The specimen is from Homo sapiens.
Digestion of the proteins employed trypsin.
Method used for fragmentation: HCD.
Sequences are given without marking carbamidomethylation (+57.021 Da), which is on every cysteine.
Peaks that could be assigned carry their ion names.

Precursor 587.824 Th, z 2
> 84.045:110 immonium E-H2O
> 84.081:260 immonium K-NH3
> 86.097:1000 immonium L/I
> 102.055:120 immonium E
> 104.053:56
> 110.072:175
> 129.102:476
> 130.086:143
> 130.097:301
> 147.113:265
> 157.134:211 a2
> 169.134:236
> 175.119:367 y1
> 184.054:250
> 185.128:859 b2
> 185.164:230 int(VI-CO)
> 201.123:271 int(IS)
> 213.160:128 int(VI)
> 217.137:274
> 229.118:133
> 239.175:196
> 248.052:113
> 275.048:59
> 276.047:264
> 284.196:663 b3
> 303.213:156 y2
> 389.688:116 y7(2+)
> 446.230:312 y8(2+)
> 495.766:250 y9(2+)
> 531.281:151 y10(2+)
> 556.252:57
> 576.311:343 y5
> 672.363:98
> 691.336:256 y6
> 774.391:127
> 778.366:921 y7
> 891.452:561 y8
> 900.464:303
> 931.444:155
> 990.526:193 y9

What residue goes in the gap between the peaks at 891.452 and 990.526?
Gap of 99.074 observed, consistent with residue mass 99.068 for valine (V).

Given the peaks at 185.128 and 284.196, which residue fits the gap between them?
That is a gap of 99.068, so it matches valine (V) (residue mass 99.068).

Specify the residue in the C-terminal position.
Arginine [R].

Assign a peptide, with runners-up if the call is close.
LAVISDSGEKR
Confidence in the match: near certain, 99%

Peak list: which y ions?
y1, y2, y5, y6, y7, y8, y9 and y10.

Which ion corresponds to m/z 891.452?
Assignment for m/z 891.452: y8, i.e. the last 8 residues (ISDSGEKR), charge 1+.